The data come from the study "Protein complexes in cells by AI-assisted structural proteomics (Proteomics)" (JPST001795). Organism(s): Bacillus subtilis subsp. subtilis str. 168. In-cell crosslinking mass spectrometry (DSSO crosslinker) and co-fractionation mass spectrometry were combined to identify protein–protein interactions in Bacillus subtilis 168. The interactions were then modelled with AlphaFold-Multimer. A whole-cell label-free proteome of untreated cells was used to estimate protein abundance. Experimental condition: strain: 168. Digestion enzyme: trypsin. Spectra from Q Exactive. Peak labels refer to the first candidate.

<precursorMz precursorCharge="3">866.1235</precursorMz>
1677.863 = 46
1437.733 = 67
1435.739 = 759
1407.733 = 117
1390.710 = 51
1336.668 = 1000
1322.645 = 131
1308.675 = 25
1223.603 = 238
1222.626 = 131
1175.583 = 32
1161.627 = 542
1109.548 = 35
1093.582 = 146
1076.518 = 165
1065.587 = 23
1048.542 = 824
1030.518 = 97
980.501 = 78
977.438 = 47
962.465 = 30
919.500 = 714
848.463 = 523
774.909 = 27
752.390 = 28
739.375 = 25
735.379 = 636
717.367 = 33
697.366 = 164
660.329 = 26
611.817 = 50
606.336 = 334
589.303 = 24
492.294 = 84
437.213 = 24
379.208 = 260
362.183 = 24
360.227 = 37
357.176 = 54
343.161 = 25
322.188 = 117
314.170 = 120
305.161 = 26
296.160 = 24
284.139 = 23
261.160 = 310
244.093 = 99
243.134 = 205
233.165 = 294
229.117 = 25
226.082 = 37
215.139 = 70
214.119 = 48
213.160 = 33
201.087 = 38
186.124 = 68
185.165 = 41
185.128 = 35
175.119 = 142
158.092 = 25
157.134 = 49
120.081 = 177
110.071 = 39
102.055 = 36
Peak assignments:
- 102.055: imm. E
- 110.071: imm. H
- 120.081: imm. F
- 157.134: internal-AI-CO
- 158.092: y1-NH3+
- 175.119: y1+
- 185.128: internal-AI
- 185.165: internal-VL-CO
- 186.124: internal-NV-CO
- 201.087: internal-EA
- 213.160: internal-VL
- 214.119: internal-NV
- 215.139: internal-IE-CO
- 226.082: internal-EN-H2O
- 229.117: internal-VE
- 233.165: a2+
- 243.134: internal-IE
- 244.093: internal-EN
- 261.160: b2+
- 284.139: internal-PW
- 296.160: internal-LEA-H2O
- 305.161: y2-NH3+
- 314.170: internal-LEA
- 322.188: y2+
- 343.161: internal-ENV
- 357.176: internal-IEN
- 360.227: b3+
- 362.183: y3-NH3+
- 379.208: y3+
- 437.213: internal-VEAH
- 492.294: y4+
- 606.336: y5+
- 611.817: b10++
- 660.329: b11-NH3++
- 697.366: b6+
- 717.367: y6-H2O+
- 735.379: y6+
- 739.375: internal-PWIENV
- 752.390: y13++
- 774.909: b13++
- 848.463: y7+
- 919.500: y8+
- 980.501: b8+
- 1048.542: y9+
- 1065.587: a9+
- 1093.582: b9+
- 1161.627: y10+
- 1222.626: b10+
- 1308.675: a11+
- 1336.668: b11+
- 1407.733: a12+
- 1435.739: b12+
- 1677.863: b14+
ID: IFVEAHPWIENVLEAIENLGFR
How sure: 99%
Also possible: -
Calculated monoisotopic mass: 2595.3486 Da
Precursor mass error: +0.0 ppm
Share of listed intensity explained: 91%
Backbone bonds with an ion: 17 of 21
Organism: Bacillus subtilis
Measured neutral mass: 2595.349 Da